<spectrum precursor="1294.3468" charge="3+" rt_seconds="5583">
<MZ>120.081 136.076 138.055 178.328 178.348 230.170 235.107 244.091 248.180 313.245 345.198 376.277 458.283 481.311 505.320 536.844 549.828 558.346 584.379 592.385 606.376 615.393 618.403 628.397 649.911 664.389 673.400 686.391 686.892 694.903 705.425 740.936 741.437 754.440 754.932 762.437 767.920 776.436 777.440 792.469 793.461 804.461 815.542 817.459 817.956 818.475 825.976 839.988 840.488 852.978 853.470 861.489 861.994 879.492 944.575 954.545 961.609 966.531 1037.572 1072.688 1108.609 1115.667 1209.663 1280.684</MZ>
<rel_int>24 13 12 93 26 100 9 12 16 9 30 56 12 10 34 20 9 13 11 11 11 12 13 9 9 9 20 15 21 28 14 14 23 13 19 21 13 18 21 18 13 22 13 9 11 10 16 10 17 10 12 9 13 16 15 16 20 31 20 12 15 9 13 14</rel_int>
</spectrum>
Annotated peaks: immonium F = 120.081; immonium Y = 136.076; tag ion = 230.170; y1 = 376.277; y2 = 505.320; b5^2 = 536.844; b6-H2O^2 = 584.379; y3 = 618.403; b7-H2O^2 = 664.389; b7^2 = 673.400; b8^2 = 754.932; y5 = 792.469; b9^2 = 804.461; b10^2 = 839.988; b10^2 iso1 = 840.488; y6-H2O = 861.489; y6 = 879.492; y7 = 966.531; y8 = 1037.572; b5 = 1072.688; y9 = 1108.609
Candidate: DIK[+229.1629]EK[+229.1629]LC[+57.0215]YVALDFEQEMAMAASSSSLEK[+229.1629]
Est. probability: 0.99
Could also be: none
Molecular formula: C161[13C]12H281N36[15N]3O54S3
Calculated monoisotopic mass: 3879.9917 Da
Precursor error: +6.9 ppm
Matched intensity: 41%
Backbone bonds with an ion: 13 of 27
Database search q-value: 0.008
Protein match: POTE ankyrin domain family member I (POTEI, P0CG38)
Position in protein: 911-938
Organism: Homo sapiens
Residues whose order the peaks leave open: D1-K5, L6-C7, L11-M19

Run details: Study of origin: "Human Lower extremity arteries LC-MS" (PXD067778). The sample under study is from Homo sapiens. Conditions of this sample: material: lower extremity artery. The enzyme used for digestion was trypsin. Which instrument and fragmentation? TripleTOF 5600 and HCD.